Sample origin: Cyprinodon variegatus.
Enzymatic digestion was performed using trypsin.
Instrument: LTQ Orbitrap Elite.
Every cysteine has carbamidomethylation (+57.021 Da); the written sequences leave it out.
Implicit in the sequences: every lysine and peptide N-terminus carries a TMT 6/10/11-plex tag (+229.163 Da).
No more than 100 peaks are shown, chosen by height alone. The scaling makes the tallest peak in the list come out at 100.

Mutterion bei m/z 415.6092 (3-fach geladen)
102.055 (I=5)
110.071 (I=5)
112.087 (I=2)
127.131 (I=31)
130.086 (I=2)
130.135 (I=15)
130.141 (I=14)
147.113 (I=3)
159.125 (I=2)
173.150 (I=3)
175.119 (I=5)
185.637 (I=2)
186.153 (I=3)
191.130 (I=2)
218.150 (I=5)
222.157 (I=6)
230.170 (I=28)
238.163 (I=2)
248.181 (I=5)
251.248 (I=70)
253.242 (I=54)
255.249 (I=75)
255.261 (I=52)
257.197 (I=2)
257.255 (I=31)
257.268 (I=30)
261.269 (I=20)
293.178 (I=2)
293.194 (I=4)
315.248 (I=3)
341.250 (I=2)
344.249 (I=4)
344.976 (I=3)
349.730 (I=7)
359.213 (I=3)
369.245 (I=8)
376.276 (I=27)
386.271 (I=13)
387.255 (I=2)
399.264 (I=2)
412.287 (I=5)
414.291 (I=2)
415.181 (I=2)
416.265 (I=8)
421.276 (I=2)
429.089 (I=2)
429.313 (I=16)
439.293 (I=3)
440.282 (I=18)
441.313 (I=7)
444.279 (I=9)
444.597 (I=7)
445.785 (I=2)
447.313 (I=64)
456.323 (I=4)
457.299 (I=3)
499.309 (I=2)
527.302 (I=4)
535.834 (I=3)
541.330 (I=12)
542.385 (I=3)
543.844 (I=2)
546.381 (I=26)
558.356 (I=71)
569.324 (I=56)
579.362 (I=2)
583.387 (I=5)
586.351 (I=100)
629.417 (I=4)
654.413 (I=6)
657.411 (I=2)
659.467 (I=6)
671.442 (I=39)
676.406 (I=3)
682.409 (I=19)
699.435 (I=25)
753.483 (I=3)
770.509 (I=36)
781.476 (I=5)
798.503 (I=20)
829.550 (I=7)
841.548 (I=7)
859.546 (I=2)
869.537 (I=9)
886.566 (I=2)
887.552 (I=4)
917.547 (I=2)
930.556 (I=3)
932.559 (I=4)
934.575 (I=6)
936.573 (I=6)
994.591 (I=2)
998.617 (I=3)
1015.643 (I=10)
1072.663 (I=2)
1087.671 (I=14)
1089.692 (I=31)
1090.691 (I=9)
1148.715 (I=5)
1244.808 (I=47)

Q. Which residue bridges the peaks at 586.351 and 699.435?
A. Taking the difference yields 113.084, in agreement with leucine or isoleucine (L/I), residue mass 113.084.

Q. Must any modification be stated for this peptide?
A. No, there is none to report.

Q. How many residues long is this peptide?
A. Length: 7 residues.

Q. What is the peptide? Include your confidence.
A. RAEIVAK
Probability correct: 95%

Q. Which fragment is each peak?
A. b3 = 586.351, a3 = 558.356, y2 = 447.313, b3-NH3 = 569.324, precursor = 1244.808, a4 = 671.442, a5 = 770.509, tag reporter = 127.131, tag ion = 230.170, y1 = 376.276, y3 = 546.381, b4 = 699.435, b5 = 798.503, b4-NH3 = 682.409, b2-NH3 = 440.282, a2 = 429.313, tag reporter = 130.135, tag reporter = 130.141, b1 = 386.271, b6 = 869.537, a6 = 841.548, y4 = 659.467, imm(E) = 102.055, b5-NH3 = 781.476, b2-H2O = 439.293, y6 = 859.546, imm(R-NH3) = 112.087

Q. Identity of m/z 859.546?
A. The peak at m/z 859.546 comes from y6, that is, the last 6 residues (AEIVAK), charge 1+.

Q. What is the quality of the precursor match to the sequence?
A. Calc. m/z 415.6079, error +3.2 ppm.

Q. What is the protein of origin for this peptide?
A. Multifunctional fusion protein (A0A3Q2EDG7), residues 133 to 139; it is shared, with other genes numbering 1.

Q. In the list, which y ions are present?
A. y1, y2, y3, y4 and y6.